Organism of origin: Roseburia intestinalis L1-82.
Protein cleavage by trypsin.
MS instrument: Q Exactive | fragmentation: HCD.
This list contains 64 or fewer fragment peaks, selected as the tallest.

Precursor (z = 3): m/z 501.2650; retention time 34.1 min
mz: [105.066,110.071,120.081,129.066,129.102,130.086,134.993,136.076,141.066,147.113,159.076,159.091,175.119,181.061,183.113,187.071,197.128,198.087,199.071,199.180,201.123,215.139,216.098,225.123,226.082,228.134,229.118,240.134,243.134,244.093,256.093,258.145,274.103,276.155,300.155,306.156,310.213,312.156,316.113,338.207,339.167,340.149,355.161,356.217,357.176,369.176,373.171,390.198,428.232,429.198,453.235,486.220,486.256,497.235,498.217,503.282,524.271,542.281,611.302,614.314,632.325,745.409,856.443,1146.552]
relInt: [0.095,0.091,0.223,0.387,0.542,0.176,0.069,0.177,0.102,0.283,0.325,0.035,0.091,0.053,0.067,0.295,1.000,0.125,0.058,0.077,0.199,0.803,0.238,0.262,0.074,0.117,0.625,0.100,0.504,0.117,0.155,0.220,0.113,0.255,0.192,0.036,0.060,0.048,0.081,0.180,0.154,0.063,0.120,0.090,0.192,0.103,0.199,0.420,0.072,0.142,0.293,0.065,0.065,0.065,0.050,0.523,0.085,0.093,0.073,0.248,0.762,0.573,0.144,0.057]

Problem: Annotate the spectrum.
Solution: y1 +K = 147.113; y2 +E = 276.155; y3 +N = 390.198; y4 +L = 503.282; y5 +E = 632.325; y6 +L = 745.409; y10 = 1146.552; b2 +EI = 243.134; b3 +I = 356.217; b5 +DA = 542.281; y1-H2O = 129.102; y1-NH3 = 130.086; y2-H2O = 258.145; y3-NH3 = 373.171; y4-NH3 = 486.256; y5-H2O = 614.314; y7-NH3 = 856.443; y7-H2O^2 = 428.232; b2-H2O = 225.123; b3-H2O = 338.207; b4-H2O = 453.235; b5-H2O = 524.271; b6-H2O = 611.302; a2 = 215.139; internal-AS-H2O = 141.066; internal-AS = 159.076; internal-DA = 187.071; internal-SQ-H2O = 198.087; internal-ID-CO = 201.123; internal-SQ = 216.098; internal-NE-H2O = 226.082; internal-LN = 228.134; internal-ID = 229.118; internal-NE = 244.093; internal-DAS-H2O = 256.093; internal-DAS = 274.103; internal-IDA = 300.155; internal-ELN-H2O = 339.167; internal-ELN = 357.176; internal-ELNE = 486.220

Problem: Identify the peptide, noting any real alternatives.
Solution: EIIDASQLELNEK
Match confidence: 99%
Other contenders: none